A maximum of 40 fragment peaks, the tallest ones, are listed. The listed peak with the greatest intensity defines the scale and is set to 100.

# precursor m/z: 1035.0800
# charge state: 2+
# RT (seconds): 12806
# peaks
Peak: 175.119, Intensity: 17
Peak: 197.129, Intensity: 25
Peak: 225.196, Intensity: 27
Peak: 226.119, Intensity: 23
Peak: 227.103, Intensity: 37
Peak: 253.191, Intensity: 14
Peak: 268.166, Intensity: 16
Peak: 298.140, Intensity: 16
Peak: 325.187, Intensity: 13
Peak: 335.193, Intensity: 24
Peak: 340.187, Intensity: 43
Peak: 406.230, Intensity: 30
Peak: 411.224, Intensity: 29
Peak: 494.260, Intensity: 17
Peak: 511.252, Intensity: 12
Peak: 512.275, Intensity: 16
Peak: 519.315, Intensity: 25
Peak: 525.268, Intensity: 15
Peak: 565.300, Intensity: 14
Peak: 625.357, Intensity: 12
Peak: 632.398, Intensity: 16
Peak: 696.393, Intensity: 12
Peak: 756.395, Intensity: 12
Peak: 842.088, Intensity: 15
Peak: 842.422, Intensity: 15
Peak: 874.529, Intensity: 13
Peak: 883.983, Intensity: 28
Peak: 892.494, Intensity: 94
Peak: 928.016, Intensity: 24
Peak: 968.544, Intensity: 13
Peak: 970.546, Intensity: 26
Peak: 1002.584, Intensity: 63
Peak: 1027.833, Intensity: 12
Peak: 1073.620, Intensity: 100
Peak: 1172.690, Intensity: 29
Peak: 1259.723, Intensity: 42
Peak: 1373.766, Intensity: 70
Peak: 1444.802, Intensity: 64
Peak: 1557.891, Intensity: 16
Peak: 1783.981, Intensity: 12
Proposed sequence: ITAPELANSVAGAELLLASTK
ID confidence: secure, 99%
Runners-up: n/a
PTMs: none
Chemical formula: C91H157N23O31
Precursor mass error: +1.9 ppm
Matched intensity: 81%
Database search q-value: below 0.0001
Precursor neutral mass: 2068.145 Da
Residues the ladder does not order: I1-T2, P4-E5, G12-A13, E14-L15, S19-K21
Peak labels: {"197.129": "b2-H2O", "227.103": "int PE", "268.166": "b3-H2O", "298.140": "int APE", "335.193": "y3", "340.187": "int PEL", "406.230": "y4", "411.224": "int APEL", "494.260": "b5-H2O", "512.275": "b5", "519.315": "y5", "525.268": "int PELAN", "625.357": "b6", "632.398": "y6", "696.393": "b7", "874.529": "y8", "883.983": "y18-NH3^2", "892.494": "y18^2", "928.016": "y19^2", "1002.584": "y10", "1073.620": "y11", "1172.690": "y12", "1259.723": "y13", "1373.766": "y14", "1444.802": "y15", "1557.891": "y16", "1783.981": "y18"}

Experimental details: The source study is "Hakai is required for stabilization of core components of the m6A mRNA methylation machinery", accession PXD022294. Sample organism: Drosophila melanogaster. enzyme=trypsin. Run on Q Exactive Plus, fragmented with HCD.